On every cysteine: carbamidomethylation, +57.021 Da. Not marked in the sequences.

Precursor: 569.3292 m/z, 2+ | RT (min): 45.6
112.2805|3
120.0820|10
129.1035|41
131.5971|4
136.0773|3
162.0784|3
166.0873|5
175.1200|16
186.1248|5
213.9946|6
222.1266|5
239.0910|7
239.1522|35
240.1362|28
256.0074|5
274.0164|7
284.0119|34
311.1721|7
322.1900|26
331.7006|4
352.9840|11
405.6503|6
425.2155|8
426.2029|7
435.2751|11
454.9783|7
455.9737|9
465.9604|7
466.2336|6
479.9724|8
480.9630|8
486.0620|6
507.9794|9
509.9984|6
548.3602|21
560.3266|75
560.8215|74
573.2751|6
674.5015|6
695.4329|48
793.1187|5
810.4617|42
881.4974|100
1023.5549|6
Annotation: immonium F (120.08), y1+ (175.12), b2-H2O+ (239.15), b2-NH3+ (240.14), b3-NH3+ (311.17), y2+ (322.19), b4-H2O+ (425.22), b4-NH3+ (426.20), y3+ (435.28), y4+ (548.36), precursor-H2O++ (560.33), precursor-NH3++ (560.82), b5-NH3+ (573.28), y5+ (695.43), y6+ (810.46), y7+ (881.50)
Suggested sequence: QKADFLIFR (0.99)
Mods: none; Error: +8.4 ppm; Intensity explained: 69%; Cleavages seen: 7 of 8; Organism: Homo sapiens; Neutral mass: 1136.644 Da

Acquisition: Organism: Homo sapiens. The enzyme used for digestion was trypsin. The peptide ions were fragmented by HCD.